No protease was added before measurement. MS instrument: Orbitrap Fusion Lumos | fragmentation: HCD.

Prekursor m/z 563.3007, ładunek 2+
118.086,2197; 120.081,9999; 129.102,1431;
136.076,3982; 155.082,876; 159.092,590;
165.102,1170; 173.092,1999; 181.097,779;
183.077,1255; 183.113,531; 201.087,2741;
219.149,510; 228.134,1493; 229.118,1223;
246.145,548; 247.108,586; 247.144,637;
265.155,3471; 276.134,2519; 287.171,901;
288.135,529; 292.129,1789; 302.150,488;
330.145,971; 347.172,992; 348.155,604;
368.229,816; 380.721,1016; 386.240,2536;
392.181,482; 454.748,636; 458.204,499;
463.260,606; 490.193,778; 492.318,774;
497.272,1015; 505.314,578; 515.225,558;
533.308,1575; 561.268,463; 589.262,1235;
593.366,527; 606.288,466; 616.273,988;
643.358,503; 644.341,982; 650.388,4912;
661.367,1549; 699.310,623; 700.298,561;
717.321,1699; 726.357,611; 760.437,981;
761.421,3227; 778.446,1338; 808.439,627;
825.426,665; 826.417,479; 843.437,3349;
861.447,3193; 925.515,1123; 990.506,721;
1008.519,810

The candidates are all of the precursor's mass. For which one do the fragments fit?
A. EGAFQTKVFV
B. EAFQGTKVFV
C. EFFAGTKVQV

B (EAFQGTKVFV). Matches among the b and y ions: 6 for A, 12 for B and 3 for C.

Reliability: 0.99
Peaks accounted for: 120.081 is immonium F; 650.388 is y(6)+; 265.155 is y(2)+; 843.437 is b(8)-H2O+; 761.421 is y(7)-NH3+; 861.447 is b(8)+; 201.087 is b(2)+; 386.240 is int GTKV; 276.134 is int FQ; 118.086 is y(1)+; 173.092 is a(2)+; 778.446 is y(7)+; 183.077 is b(2)-H2O+; 925.515 is y(8)+; 380.721 is y(7)-H2O++; 347.172 is int AFQ; 616.273 is b(6)-H2O+; 760.437 is y(7)-H2O+; 330.145 is b(3)-H2O+; 287.171 is int GTK; 1008.519 is b(9)+; 492.318 is y(4)+; 990.506 is b(9)-H2O+; 247.144 is y(2)-H2O+; 454.748 is y(8)-NH3++; 463.260 is y(8)++; 348.155 is b(3)+; 515.225 is b(5)-H2O+; 593.366 is y(5)+; 458.204 is b(4)-H2O+